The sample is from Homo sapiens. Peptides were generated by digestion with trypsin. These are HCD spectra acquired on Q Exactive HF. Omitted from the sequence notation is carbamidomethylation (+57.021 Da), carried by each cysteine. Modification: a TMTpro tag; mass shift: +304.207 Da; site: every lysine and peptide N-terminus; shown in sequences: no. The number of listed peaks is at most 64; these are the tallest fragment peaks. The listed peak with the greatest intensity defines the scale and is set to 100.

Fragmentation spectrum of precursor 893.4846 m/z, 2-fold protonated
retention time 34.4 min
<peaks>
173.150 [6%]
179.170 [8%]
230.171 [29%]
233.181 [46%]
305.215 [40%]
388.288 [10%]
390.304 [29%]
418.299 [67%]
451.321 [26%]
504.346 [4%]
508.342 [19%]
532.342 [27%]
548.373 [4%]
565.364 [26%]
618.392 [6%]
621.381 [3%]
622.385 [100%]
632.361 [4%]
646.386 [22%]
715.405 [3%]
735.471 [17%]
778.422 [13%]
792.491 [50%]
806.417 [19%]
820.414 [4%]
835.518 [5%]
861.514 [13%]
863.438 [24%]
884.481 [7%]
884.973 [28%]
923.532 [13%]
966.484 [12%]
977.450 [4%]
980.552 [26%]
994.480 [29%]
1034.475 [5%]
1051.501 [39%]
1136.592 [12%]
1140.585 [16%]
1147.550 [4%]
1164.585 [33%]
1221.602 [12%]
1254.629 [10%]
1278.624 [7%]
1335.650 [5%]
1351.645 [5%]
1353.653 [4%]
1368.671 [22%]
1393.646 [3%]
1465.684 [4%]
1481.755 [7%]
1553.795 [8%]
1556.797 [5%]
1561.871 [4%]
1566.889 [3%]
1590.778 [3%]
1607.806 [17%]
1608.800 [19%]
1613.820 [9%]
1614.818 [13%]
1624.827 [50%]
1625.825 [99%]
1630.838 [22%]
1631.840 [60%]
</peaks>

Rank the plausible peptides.
1. LNNCGMGIGGGK: very high

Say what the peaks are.
cleaved tag 305.22, a1 390.30, b1 418.30, y1 451.32, a2 504.35, y2 508.34, b2 532.34, y3 565.36, a3 618.39, y4 622.39, b3 646.39, y5 735.47, a4 778.42, y6 792.49, b4 806.42, b5 863.44, prec-H2O(2+) 884.48, prec-NH3(2+) 884.97, y7 923.53, a6 966.48, b6-NH3 977.45, y8 980.55, b6 994.48, b7-NH3 1034.48, b7 1051.50, a8 1136.59, y9 1140.59, b8-NH3 1147.55, b8 1164.59, b9 1221.60, y10 1254.63, b10 1278.62, b11 1335.65, y11-NH3 1351.65, y11 1368.67

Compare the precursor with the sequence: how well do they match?
Using the theoretical m/z of 893.4834, one obtains an error of +1.3 ppm.